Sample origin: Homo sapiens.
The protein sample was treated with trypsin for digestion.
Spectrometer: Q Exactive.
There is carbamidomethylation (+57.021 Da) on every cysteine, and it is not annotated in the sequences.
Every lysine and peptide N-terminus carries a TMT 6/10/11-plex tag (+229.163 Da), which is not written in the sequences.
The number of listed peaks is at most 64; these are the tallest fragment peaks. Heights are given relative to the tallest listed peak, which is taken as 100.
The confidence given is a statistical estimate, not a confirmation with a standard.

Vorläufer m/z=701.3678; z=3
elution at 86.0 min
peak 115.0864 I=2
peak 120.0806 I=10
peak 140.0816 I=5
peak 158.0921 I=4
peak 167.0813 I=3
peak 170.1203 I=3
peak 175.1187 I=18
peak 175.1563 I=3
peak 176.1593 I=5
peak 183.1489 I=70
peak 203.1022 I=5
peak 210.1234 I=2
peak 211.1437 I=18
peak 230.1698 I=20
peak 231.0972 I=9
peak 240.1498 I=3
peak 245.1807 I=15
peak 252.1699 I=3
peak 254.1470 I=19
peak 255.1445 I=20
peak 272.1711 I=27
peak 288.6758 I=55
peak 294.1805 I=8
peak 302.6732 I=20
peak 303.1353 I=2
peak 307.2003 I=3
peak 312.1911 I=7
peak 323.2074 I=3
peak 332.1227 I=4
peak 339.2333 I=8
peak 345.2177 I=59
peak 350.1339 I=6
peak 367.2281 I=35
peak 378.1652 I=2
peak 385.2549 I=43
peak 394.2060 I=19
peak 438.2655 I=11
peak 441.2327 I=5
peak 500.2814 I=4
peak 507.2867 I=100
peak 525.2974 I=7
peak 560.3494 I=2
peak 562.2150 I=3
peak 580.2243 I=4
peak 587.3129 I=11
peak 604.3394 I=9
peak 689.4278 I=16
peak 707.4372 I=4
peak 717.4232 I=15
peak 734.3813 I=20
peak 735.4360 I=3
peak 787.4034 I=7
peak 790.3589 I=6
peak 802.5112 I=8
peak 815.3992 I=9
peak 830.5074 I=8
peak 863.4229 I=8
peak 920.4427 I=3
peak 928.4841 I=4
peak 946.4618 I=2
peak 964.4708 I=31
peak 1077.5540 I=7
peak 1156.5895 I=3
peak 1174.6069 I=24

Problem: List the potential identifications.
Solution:
#1 HAS(+79.97)PILPITEFSDIPR	0.99

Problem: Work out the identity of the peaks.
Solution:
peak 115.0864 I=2 [?]
peak 120.0806 I=10 [imm(F)]
peak 140.0816 I=5 [?]
peak 158.0921 I=4 [y1-NH3]
peak 167.0813 I=3 [?]
peak 170.1203 I=3 [?]
peak 175.1187 I=18 [y1]
peak 175.1563 I=3 [?]
peak 176.1593 I=5 [?]
peak 183.1489 I=70 [int(PI-CO)]
peak 203.1022 I=5 [int(TE-CO)]
peak 210.1234 I=2 [?]
peak 211.1437 I=18 [int(PI)]
peak 230.1698 I=20 [whole tag]
peak 231.0972 I=9 [int(TE)]
peak 240.1498 I=3 [?]
peak 245.1807 I=15 [?]
peak 252.1699 I=3 [?]
peak 254.1470 I=19 [b3-H3PO4^2]
peak 255.1445 I=20 [y2-NH3]
peak 272.1711 I=27 [y2]
peak 288.6758 I=55 [?]
peak 294.1805 I=8 [int(PIT-H2O)]
peak 302.6732 I=20 [b4-H3PO4^2]
peak 303.1353 I=2 [b3^2]
peak 307.2003 I=3 [?]
peak 312.1911 I=7 [int(PIT)]
peak 323.2074 I=3 [?]
peak 332.1227 I=4 [int(FSD-H2O)]
peak 339.2333 I=8 [a1]
peak 345.2177 I=59 [?]
peak 350.1339 I=6 [int(FSD)]
peak 367.2281 I=35 [b1]
peak 378.1652 I=2 [int(TEF)]
peak 385.2549 I=43 [y3]
peak 394.2060 I=19 [?]
peak 438.2655 I=11 [b2]
peak 441.2327 I=5 [int(PITE)]
peak 500.2814 I=4 [y4]
peak 507.2867 I=100 [b3-H3PO4]
peak 525.2974 I=7 [?]
peak 560.3494 I=2 [?]
peak 562.2150 I=3 [?]
peak 580.2243 I=4 [?]
peak 587.3129 I=11 [y5]
peak 604.3394 I=9 [b4-H3PO4]
peak 689.4278 I=16 [?]
peak 707.4372 I=4 [?]
peak 717.4232 I=15 [b5-H3PO4]
peak 734.3813 I=20 [y6]
peak 735.4360 I=3 [?]
peak 787.4034 I=7 [a5]
peak 790.3589 I=6 [?]
peak 802.5112 I=8 [?]
peak 815.3992 I=9 [b5]
peak 830.5074 I=8 [b6-H3PO4]
peak 863.4229 I=8 [y7]
peak 920.4427 I=3 [?]
peak 928.4841 I=4 [b6]
peak 946.4618 I=2 [y8-H2O]
peak 964.4708 I=31 [y8]
peak 1077.5540 I=7 [y9]
peak 1156.5895 I=3 [y10-H2O]
peak 1174.6069 I=24 [y10]

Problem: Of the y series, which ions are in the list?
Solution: y1, y2, y3, y4, y5, y6, y7, y8, y9 and y10.

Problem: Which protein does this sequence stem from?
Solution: Lamina-associated polypeptide 2, isoforms beta/gamma (TMPO, P42167), residues 304 to 319.